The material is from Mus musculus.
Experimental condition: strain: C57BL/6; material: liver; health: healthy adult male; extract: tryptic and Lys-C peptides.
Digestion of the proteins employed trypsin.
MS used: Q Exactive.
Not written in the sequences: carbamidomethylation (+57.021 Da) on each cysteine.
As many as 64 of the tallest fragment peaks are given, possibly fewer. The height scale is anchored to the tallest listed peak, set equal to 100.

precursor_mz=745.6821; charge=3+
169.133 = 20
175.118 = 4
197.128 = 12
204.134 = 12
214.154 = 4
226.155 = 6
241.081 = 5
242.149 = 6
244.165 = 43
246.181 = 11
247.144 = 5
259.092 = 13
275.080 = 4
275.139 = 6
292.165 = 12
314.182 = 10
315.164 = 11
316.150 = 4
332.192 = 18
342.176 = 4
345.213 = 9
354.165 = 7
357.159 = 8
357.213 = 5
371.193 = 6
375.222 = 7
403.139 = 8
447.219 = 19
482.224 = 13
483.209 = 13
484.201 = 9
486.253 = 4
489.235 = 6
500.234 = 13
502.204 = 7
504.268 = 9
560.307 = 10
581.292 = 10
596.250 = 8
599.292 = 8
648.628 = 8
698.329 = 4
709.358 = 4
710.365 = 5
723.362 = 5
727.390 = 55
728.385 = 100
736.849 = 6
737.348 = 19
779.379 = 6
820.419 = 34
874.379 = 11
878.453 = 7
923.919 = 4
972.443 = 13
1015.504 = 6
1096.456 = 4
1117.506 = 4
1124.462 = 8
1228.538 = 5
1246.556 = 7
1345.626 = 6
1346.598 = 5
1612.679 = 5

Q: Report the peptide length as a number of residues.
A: 18 residues in total.

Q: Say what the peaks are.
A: 204.134 y2, 275.139 b2-NH3, 292.165 b2, 314.182 y3-H2O, 315.164 y3-NH3, 316.150 b5-NH3^2, 332.192 y3, 342.176 internal NQV, 357.159 internal PVC, 403.139 internal CNQ, 447.219 y4, 489.235 internal PYLN(+0.98), 502.204 internal VCNQ, 560.307 y5, 648.628 y16^3, 698.329 internal PVCNQV, 723.362 y6, 737.348 y12^2, 820.419 y7, 874.379 y14^2, 923.919 y15^2, 972.443 y16^2, 1117.506 y9, 1228.538 y10-H2O, 1246.556 y10, 1345.626 y11

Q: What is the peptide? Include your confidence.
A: YKPVCNQVECHPYLN(+0.98)QGK (0.99)